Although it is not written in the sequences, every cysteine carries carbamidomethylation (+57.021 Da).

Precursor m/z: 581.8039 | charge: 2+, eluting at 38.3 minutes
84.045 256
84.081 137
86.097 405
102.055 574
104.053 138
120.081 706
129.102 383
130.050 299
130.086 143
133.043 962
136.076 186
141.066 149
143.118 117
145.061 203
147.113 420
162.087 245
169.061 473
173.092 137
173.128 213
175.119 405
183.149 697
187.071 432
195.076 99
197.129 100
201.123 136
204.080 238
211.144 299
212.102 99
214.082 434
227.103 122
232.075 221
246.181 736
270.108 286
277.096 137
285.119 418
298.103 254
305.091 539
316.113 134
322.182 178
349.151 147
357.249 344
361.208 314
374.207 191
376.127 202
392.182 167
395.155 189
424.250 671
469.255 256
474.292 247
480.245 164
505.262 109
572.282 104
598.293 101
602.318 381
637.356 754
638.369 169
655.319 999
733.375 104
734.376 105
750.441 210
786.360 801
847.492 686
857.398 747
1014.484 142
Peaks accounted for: y5+ (637.356), y2+ (246.181), y7+ (847.492), y7++ (424.250), a1+ (102.055), b2-H2O+ (169.061), b2+ (187.071), y1+ (147.113), immonium L/I (86.097), y1-H2O+ (129.102), int PIYID (602.318), y3+ (361.208), immonium E-H2O (84.045), b3-H2O+ (298.103), y4+ (474.292), y6+ (750.441), int PIY (374.207), b4-H2O+ (395.155), immonium Y (136.076), int YID (392.182), y1-NH3+ (130.086), immonium K-NH3 (84.081), b3+ (316.113), int IYID (505.262)
Best match: EGEPIYIDVK 99%
PTMs: none
Molecular formula: C53H83N11O18
Error: +1.3 ppm
Intensity explained: 41%
Cleavages seen: 8 of 9
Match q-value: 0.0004
Source protein: non-specific serine/threonine protein kinase (PSYICH_LOCUS4557, A0A9P0CR31)
Species: Psylliodes chrysocephalus
Neutral mass: 1161.593 Da

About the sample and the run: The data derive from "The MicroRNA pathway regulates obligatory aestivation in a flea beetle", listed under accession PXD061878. Species of origin: Psylliodes chrysocephalus. Sample details: material: whole body, adult females (pool of 4). Proteolytic enzyme: trypsin. Acquisition: HCD on Q Exactive.